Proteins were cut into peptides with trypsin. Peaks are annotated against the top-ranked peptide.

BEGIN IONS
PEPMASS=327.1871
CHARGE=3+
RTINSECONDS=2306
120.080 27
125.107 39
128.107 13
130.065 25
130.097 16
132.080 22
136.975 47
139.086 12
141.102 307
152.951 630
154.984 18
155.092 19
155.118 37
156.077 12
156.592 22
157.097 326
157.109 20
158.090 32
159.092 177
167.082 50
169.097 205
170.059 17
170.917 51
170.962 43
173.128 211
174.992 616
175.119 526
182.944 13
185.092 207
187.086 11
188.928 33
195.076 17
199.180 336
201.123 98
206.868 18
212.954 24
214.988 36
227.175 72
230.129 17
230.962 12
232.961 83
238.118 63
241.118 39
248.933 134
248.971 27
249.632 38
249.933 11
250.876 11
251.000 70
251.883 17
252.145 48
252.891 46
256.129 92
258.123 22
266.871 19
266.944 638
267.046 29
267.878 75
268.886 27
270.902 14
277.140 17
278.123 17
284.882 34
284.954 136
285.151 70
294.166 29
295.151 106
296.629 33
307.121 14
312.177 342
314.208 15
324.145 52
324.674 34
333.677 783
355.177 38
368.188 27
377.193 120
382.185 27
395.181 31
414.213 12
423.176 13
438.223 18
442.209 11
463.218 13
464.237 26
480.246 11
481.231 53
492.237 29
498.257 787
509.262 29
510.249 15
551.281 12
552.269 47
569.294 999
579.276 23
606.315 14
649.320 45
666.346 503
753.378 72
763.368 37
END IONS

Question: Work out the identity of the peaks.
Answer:
- 141.102: internal-PA-CO
- 156.592: y2^2
- 157.097: internal-SP-CO
- 157.109: y1-H2O
- 158.090: y1-NH3
- 159.092: immonium W
- 167.082: internal-SP-H2O
- 169.097: internal-PA
- 173.128: internal-LS-CO
- 175.119: y1
- 185.092: internal-SP
- 199.180: a2
- 201.123: internal-LS
- 227.175: b2
- 230.129: internal-AW-CO
- 238.118: internal-SPA-H2O
- 241.118: y3-NH3^2
- 249.632: y3^2
- 256.129: internal-SPA
- 258.123: internal-AW
- 285.151: y4^2
- 294.166: y2-H2O
- 295.151: y2-NH3
- 312.177: y2
- 314.208: b3
- 324.145: internal-WH
- 333.677: y5^2
- 355.177: internal-PAW
- 368.188: y6-H2O^2
- 377.193: y6^2
- 395.181: internal-AWH
- 442.209: internal-SPAW
- 480.246: y3-H2O
- 481.231: y3-NH3
- 492.237: internal-PAWH
- 498.257: y3
- 551.281: y4-H2O
- 552.269: y4-NH3
- 569.294: y4
- 649.320: y5-NH3
- 666.346: y5
- 753.378: y6

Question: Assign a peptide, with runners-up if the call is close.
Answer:
1. ILSPAWHR, high

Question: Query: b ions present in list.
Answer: b2 and b3.